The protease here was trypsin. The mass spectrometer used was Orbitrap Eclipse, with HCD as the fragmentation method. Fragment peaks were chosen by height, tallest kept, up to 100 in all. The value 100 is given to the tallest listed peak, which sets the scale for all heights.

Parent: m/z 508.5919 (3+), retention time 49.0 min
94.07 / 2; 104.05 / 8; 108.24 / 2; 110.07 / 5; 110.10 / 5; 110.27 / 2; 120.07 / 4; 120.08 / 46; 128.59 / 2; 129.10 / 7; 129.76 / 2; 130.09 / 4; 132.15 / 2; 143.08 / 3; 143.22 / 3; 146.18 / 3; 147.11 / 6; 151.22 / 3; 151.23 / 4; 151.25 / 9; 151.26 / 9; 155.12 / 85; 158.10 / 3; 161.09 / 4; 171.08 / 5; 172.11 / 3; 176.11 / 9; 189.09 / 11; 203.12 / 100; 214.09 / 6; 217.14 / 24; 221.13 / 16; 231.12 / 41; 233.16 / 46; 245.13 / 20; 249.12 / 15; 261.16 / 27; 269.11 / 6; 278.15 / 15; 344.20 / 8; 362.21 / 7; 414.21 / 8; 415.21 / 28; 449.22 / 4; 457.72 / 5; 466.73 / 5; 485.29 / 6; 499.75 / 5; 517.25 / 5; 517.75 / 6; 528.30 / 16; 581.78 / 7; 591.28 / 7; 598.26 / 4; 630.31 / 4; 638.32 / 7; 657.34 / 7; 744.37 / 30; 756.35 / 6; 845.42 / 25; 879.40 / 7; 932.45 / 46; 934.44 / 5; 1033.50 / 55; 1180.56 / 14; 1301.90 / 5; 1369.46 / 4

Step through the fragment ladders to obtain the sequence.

Taking the precursor at m/z 508.5919 with its charge of 3+, we get a neutral mass of 1522.754 Da.

Start at 19.018 (water plus a proton) and follow the y series from the C-terminus:
y1 147.11: +128.09 = K
y2 278.15: +131.04 = M
y3 415.21: +137.06 = H
y4 528.30: +113.09 = L/I
y5 657.34: +129.04 = E
y6 744.37: +87.03 = S
y7 845.42: +101.05 = T
y8 932.45: +87.03 = S
y9 1033.50: +101.05 = T
y10 1180.56: +147.06 = F
Step from the last y ion to MH+: 343.20 = residues not identified by this step

The b ions, taken from the N-terminus, build up from a proton (1.007):
b2 231.12: +230.11 = possibly M + V (order not shown)
b3 344.20: +113.08 = L/I

These steps get as far as [230.11 Da]LFTSTSELHMK, leaving the gaps open. L is written for L/I.

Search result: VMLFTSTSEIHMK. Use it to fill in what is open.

VM weighs 230.109, for the gap of 230.11.
Calculated mass 1522.752 Da; observed 1522.754 Da.

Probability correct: 99%
Ions assigned:
- y1, 147.11
- y2, 278.15
- y3, 415.21
- y4, 528.30
- y5, 657.34
- y6, 744.37
- y7, 845.42
- y8, 932.45
- y8^2, 466.73
- y9, 1033.50
- y9^2, 517.25
- y10, 1180.56
- b2, 231.12
- b3, 344.20
- y1-H2O, 129.10
- y1-NH3, 130.09
- y7-H2O^2, 414.21
- y8-H2O^2, 457.72
- y10-H2O^2, 581.78
- y11-H2O^2, 638.32
- a2, 203.12
- int. TS-CO, 161.09
- int. TS-H2O, 171.08
- int. TS, 189.09
- int. ML-CO, 217.14
- int. FT-CO, 221.13
- int. LF-CO, 233.16
- int. ML, 245.13
- int. FT, 249.12
- int. LF, 261.16
- int. HM, 269.11
- int. LFT, 362.21
- imm(M), 104.05
- imm(H), 110.07
- imm(F), 120.08
- y9^2+i, 517.75